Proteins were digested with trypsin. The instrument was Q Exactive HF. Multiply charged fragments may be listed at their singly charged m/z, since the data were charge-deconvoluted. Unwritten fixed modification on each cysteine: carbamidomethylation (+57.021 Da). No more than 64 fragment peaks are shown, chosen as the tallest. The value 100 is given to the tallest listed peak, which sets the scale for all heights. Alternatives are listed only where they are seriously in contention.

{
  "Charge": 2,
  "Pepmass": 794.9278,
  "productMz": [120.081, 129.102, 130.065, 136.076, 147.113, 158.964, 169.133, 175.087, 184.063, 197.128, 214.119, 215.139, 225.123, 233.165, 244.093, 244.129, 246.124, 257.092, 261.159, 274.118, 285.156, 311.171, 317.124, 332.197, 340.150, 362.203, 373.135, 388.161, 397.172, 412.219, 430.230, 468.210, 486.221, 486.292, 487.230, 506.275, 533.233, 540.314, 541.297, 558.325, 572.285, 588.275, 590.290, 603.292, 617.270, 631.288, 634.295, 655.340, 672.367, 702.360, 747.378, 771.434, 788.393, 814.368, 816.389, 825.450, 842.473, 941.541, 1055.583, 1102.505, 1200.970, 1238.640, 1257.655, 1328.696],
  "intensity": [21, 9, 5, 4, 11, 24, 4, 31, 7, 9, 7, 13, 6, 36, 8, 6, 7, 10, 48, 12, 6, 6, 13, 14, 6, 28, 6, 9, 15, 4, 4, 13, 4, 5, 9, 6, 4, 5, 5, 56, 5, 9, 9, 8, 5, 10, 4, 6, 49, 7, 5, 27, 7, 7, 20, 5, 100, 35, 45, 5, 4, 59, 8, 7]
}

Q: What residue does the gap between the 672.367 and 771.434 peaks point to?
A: Difference 99.067, in line with valine (V) (residue mass 99.068).

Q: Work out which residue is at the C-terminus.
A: Lysine, written K.

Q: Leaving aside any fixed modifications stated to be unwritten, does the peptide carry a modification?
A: Yes, namely oxidation on W4.

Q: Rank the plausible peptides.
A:
- LFAW(ox)NVAVNPVTNK	0.90

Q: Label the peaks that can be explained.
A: imm. F at 120.081; y(1)-H2O at 129.102; y(1) at 147.113; int. PV-CO at 169.133; int. PV at 197.128; int. NV at 214.119; a(2) at 233.165; y(2)-NH3 at 244.129; int. AW(ox)-CO at 246.124; b(2) at 261.159; int. AW(ox) at 274.118; int. NVA at 285.156; int. VNP at 311.171; int. W(ox)N at 317.124; b(3) at 332.197; y(3) at 362.203; int. AW(ox)N at 388.161; int. NPVT at 412.219; int. AW(ox)NV at 487.230; y(5)-H2O at 540.314; y(5)-NH3 at 541.297; y(5) at 558.325; b(5)-NH3 at 631.288; y(6)-NH3 at 655.340; y(6) at 672.367; b(6) at 747.378; y(7) at 771.434; y(8)-NH3 at 825.450; y(8) at 842.473; y(9) at 941.541; y(10) at 1055.583; y(11) at 1257.655; b(12) at 1328.696